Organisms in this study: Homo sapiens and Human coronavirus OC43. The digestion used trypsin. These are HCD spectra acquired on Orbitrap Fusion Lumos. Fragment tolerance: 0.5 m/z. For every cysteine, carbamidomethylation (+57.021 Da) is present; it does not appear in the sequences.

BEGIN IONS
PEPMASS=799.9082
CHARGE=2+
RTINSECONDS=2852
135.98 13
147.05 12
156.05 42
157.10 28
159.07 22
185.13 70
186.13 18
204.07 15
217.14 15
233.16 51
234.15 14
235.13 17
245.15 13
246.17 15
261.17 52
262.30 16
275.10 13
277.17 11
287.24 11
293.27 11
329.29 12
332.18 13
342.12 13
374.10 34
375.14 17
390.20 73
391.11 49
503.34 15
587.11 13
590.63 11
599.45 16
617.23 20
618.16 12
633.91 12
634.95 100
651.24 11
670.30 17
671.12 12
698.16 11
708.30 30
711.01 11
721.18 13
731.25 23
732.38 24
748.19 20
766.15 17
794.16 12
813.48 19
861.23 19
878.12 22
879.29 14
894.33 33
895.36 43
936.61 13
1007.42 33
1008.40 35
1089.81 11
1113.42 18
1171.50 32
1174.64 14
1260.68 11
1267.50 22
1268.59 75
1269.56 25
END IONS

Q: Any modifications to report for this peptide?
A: No modification to report.

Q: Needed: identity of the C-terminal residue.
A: Histidine [H].

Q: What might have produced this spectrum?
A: IAFPYLYNNLPHH
Chance of being right: 0.99
Competing matches: nothing close

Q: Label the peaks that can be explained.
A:
135.98 immonium Y
156.05 y1
185.13 b2
275.10 y2-H2O
332.18 b3
390.20 y3
503.34 y4
617.23 y5
708.30 y11++
731.25 y6
894.33 y7
1007.42 y8
1267.50 y10